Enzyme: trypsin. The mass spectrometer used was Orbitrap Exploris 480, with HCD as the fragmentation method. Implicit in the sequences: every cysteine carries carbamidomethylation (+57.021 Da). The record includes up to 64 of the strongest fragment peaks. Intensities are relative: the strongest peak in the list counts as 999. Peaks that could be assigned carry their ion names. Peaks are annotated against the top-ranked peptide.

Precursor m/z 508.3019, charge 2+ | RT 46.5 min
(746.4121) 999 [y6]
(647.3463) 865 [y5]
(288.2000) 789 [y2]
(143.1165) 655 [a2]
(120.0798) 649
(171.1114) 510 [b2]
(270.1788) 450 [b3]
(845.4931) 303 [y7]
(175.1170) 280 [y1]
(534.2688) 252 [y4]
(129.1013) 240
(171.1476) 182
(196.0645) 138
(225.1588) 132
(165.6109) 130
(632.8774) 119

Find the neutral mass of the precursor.
Multiplying (m/z − 1.00728) by 2 gives a neutral mass of 1014.589 Da.

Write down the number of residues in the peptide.
The peptide is 9 residues long.

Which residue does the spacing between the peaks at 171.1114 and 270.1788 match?
A difference of 99.0674 is observed; it matches valine (V), residue mass 99.0684.

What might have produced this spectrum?
GLVVLMDIR
ID confidence: almost certain

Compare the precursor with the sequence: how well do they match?
m/z calculated: 508.3021. Resulting error: -0.3 ppm.

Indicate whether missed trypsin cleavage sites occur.
It has none.